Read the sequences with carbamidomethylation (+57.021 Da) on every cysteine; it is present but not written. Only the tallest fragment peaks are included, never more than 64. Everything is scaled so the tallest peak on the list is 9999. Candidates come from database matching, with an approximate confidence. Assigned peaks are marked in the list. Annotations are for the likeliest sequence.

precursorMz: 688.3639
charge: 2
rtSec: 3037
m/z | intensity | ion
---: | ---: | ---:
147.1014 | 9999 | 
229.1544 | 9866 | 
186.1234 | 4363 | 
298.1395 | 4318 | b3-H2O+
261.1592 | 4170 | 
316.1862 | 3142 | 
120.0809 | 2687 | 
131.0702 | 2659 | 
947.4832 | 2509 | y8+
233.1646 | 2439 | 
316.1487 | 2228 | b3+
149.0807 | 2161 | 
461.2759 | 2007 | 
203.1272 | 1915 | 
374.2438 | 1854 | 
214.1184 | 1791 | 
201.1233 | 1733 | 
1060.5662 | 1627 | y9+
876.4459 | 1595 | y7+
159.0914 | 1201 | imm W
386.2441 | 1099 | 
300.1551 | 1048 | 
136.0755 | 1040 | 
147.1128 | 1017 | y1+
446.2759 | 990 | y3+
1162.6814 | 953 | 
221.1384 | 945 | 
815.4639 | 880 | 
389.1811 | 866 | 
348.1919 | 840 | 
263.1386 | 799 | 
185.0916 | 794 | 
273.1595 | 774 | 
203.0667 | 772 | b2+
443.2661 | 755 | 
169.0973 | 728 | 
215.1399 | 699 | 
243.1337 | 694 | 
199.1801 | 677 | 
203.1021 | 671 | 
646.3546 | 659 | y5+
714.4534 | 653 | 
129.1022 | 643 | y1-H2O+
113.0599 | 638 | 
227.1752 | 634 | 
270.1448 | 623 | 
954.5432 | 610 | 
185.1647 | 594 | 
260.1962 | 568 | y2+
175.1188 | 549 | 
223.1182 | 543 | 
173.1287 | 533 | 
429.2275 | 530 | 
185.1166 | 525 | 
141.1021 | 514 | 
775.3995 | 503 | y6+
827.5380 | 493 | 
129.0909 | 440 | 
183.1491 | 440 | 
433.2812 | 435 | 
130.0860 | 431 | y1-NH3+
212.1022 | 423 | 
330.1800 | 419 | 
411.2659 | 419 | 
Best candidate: DSILATEAEWLK
Certainty: fairly confident
Modifications: none
Chemical formula: C62H98N14O21
Monoisotopic mass: 1374.7031 Da

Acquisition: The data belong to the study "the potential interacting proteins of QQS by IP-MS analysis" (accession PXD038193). organism=Arabidopsis thaliana. The study looks for proteins that interact with QQS in Arabidopsis anthers at flower stages 12-15. Anthers from plants overexpressing tagged QQS (35S:QQS-Flag or 35S:QQS-GFP) and from wild type were immunoprecipitated with anti-FLAG or anti-GFP and analysed by MS. Wild type serves as the background control for each tag. Experimental condition: material: anthers; time: flower stage 12-15; genotype: QQS overexpression (35S:QQS-GFP); extract: anti-GFP immunoprecipitation. The digest was prepared with trypsin. Fragmentation was carried out by HCD, with LTQ as the instrument.